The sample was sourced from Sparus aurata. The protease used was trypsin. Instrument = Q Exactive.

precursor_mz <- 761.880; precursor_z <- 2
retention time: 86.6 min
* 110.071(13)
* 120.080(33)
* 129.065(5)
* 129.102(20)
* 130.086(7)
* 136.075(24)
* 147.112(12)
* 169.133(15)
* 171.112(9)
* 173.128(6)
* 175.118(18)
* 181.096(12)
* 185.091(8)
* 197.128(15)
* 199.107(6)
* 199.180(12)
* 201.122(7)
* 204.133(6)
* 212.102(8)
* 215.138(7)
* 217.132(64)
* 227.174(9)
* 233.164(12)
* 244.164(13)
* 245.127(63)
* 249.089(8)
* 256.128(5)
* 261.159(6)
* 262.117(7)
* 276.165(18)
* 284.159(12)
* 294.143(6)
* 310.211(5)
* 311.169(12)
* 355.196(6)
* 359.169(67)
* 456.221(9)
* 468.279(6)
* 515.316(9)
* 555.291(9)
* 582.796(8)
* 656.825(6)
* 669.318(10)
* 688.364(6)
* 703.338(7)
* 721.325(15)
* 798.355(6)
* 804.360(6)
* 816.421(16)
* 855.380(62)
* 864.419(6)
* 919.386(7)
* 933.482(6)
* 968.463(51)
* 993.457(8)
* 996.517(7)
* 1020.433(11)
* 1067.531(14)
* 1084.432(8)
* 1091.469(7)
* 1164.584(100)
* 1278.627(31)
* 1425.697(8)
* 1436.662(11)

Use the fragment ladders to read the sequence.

Precursor neutral mass is 1521.745 Da (m/z 761.880, charge state 2+).

The y series goes from the C-terminus, and its starting value is water plus a proton (19.018):
y1 175.118: +156.100 = R
y2 276.165: +101.047 = T
y? 669.318: +393.153 = an unresolved gap
y? 798.355: +129.037 = E
y? 855.380: +57.025 = G
y? 968.463: +113.083 = L/I
y? 1067.531: +99.068 = V
y? 1164.584: +97.053 = P
y? 1278.627: +114.043 = N
y? 1425.697: +147.070 = F
How far from the last y ion to MH+? 97.06 = P

Take a proton (1.007) as the start and read the b series from the N-terminus:
b2 245.127: +244.120 = a gap (could be F + P, or L/I + M, in either order)
b3 359.169: +114.042 = N
b4 456.221: +97.052 = P
b5 555.291: +99.070 = V

These steps get as far as PFNPVLGE[393.153]TR, leaving the gaps open. L stands for leucine or isoleucine, which have the same mass.

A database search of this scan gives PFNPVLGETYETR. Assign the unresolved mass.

Gap 393.153 -> TYE (393.154)
Calculated mass 1521.746 Da; observed 1521.745 Da.

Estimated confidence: very strong
Ions assigned:
120.080: Imm-F
136.075: Imm-Y
169.133: internal PV-CO
171.112: internal LG
175.118: y1
197.128: internal PV
212.102: internal NP
217.132: a2
245.127: b2
262.117: internal FN
276.165: y2
310.211: internal PVL
311.169: internal NPV
359.169: b3
456.221: b4
555.291: b5
582.796: y10++
669.318: y5
798.355: y6
855.380: y7
968.463: y8
1067.531: y9
1164.584: y10
1278.627: y11
1425.697: y12